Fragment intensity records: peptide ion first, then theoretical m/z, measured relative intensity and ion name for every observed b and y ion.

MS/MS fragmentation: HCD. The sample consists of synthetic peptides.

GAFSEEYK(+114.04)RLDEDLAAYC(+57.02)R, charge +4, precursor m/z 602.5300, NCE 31
129.066   6 = b2
175.119   6 = y1
249.610   6 = y3^2
276.134   6 = b3
285.129   9 = y4^2
320.647   3 = y5^2
335.150   17 = y2
363.166   4 = b4
492.209   2 = b5
498.213   65 = y3
499.224   14 = y8^2
569.250   100 = y4
621.251   2 = b6
640.287   47 = y5
648.323   3 = b10^2
682.318   1 = y15^3
691.330   3 = y11^2
705.836   6 = b11^2
711.329   1 = y16^3
753.371   4 = y6
760.351   4 = y17^3
770.357   4 = b12^2
812.399   3 = y12^2
827.871   46 = b13^2
868.398   1 = y7
884.413   10 = b14^2
893.931   4 = y13^2
919.931   4 = b15^2
958.452   4 = y14^2
1022.973   1 = y15^2
1026.453   1 = b8
1066.489   2 = y16^2
1182.554   1 = b9
1295.638   1 = b10

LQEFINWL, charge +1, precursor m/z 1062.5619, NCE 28
242.150   60 = b2
318.181   19 = y2
371.193   82 = b3
432.224   8 = y3
518.261   100 = b4
631.345   39 = b5
745.388   29 = b6
931.467   44 = b7

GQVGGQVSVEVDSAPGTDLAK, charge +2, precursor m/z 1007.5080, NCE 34
147.113   2 = y1
186.087   38 = b2
218.150   5 = y2
285.156   8 = b3
331.234   7 = y3
342.177   22 = b4
399.199   2 = b5
446.261   7 = y4
527.257   9 = b6
547.309   4 = y5
604.330   2 = y6
626.326   5 = b7
701.383   100 = y7
772.420   14 = y8
859.452   17 = y9
974.479   18 = y10
1073.547   14 = y11
1202.590   20 = y12
1301.658   8 = y13
1388.690   22 = y14
1487.759   7 = y15
1672.839   1 = y17

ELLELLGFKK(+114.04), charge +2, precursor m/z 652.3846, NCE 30
243.134   68 = b2
261.156   15 = y1
356.218   35 = b3
389.251   25 = y2
485.261   24 = b4
531.321   4 = y8^2
536.319   15 = y3
593.341   100 = y4
598.345   22 = b5
706.425   64 = y5
711.429   6 = b6
819.509   47 = y6
948.551   47 = y7
1061.635   27 = y8

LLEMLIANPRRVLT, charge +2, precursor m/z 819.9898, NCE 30
227.175   33 = b2
356.218   67 = b3
487.258   33 = b4
600.343   33 = b5
642.384   67 = y11^2
760.461   100 = b13^2

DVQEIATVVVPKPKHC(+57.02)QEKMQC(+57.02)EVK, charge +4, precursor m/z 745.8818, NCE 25
147.113   14 = y1
215.103   29 = b2
343.161   14 = b3
472.204   29 = b4
775.734   29 = y19^3
799.413   100 = y20^3
837.108   57 = y21^3
880.122   86 = y22^3
922.808   86 = y23^3
963.971   43 = y15^2
1063.039   14 = y17^2

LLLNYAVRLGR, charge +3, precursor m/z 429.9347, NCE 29
175.119   2 = y1
227.175   8 = b2
336.219   2 = y6^2
345.224   1 = y3
417.751   5 = y7^2
474.772   21 = y8^2
531.314   100 = y9^2
587.856   32 = y10^2

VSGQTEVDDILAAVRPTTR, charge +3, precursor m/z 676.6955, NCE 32
175.119   5 = y1
187.108   18 = b2
372.188   4 = b4
400.741   1 = y7^2
436.259   2 = y8^2
473.235   2 = b5
474.267   5 = y4
492.801   6 = y9^2
549.343   25 = y10^2
602.278   2 = b6
606.857   27 = y11^2
664.370   48 = y12^2
713.904   62 = y13^2
778.426   50 = y14^2
828.949   100 = y15^2
892.979   4 = y16^2
921.489   34 = y17^2
965.005   27 = y18^2

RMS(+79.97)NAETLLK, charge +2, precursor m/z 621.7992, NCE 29
147.113   100 = y1
260.197   78 = y2
288.149   19 = b2
373.281   11 = y3
435.662   15 = b7^2
474.329   25 = y4
640.227   14 = b5
769.270   31 = b6
788.451   17 = y7
870.318   25 = b7
983.402   55 = b8
1096.486   53 = b9

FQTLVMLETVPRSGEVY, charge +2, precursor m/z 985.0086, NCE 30
182.081   2 = y1
276.134   45 = b2
281.150   2 = y2
377.182   32 = b3
490.266   16 = b4
589.334   15 = b5
710.347   4 = y6
720.375   9 = b6
807.400   100 = y7
833.459   5 = b7
906.468   24 = y8
962.502   4 = b8
1007.516   44 = y9
1063.549   2 = b9
1136.558   55 = y10
1249.642   46 = y11
1380.683   78 = y12
1415.771   1 = b12
1479.751   32 = y13
1592.835   9 = y14
1688.868   2 = b15
1693.883   15 = y15

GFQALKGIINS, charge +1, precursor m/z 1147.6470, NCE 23
333.156   7 = b3
404.193   31 = b4
517.277   66 = b5
631.377   30 = y6
645.372   13 = b6
702.393   21 = b7
744.461   10 = y7
815.477   100 = b8
928.561   83 = b9
1042.604   51 = b10

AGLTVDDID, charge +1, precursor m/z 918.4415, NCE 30
242.150   50 = b3
247.129   11 = y2
343.198   100 = b4
362.156   3 = y3
442.266   34 = b5
477.183   3 = y4
557.293   31 = b6
576.251   6 = y5
672.320   48 = b7
677.299   3 = y6
785.404   6 = b8